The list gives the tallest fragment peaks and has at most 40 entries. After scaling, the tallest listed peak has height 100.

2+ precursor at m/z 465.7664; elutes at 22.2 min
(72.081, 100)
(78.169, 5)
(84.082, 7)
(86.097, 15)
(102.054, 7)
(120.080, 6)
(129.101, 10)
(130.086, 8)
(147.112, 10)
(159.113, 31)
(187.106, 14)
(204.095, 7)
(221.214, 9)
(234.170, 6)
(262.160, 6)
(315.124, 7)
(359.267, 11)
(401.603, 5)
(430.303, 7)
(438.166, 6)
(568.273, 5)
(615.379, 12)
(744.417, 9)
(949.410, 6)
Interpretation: VSEGQALVK
Match probability: 99%
Mods: none
Molecular formula: C40H71N11O14
Calculated mass: 929.5182 Da
Intensity explained: 78%
Bond coverage: 5 of 8
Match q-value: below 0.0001
Organism: Streptococcus pneumoniae
Measured neutral mass: 929.518 Da
Order taken from the database: V1-S2, G4-Q5, L7-V8
What each peak is: V immonium at 72.081, K-17 immonium at 84.082, L/I immonium at 86.097, E immonium at 102.054, y1-18 at 129.101, y1-17 at 130.086, y1 at 147.112, a2 at 159.113, b2 at 187.106, y3 at 359.267, y4 at 430.303, y6 at 615.379, y7 at 744.417

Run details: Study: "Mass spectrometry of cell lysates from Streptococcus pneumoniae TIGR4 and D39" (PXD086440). Organisms in this study: Streptococcus pneumoniae TIGR4 and Streptococcus pneumoniae D39. Conditions of this sample: strain: D39; genotype: wild type; material: cell lysate; extract: size-exclusion fractions 4-5, >10 kDa, SDS-PAGE band. Peptides were produced with trypsin as the protease. Measurements were performed with Q Exactive HF as the instrument.